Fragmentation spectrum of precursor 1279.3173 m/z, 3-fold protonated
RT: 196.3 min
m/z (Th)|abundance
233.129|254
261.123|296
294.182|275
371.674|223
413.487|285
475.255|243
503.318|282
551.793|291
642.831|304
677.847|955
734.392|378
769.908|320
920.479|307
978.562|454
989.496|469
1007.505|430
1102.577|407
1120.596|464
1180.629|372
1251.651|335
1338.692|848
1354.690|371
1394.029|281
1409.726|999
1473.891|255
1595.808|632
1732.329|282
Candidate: YPLTLSSSASIYALAFAEAGNLWASASDFNLTDLKK
Chance of being right: 0.75
Lower-ranked matches: PYLTLSSSASIYALAFAEAGNLWASASDFNLTDLKK, probability 0.15
Precursor neutral mass: 3834.930 Da
Labelled peaks, taking the likeliest candidate: {"a2": 233.129, "b2": 261.123, "b4": 475.255, "y4": 503.318, "b9": 920.479, "y8": 978.562, "b10-H2O": 989.496, "b10": 1007.505, "b11-H2O": 1102.577, "b11": 1120.596, "y10": 1180.629, "y11": 1251.651, "y12": 1338.692, "b13": 1354.690, "y13": 1409.726, "y14": 1595.808}

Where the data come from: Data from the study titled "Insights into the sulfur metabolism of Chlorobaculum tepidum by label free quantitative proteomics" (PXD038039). The sample derives from Chlorobaculum tepidum TLS. Sample details: material: whole cell lysate; time: 40 hours post incubation. Peptides were generated by digestion with trypsin. Peptide fragmentation: HCD.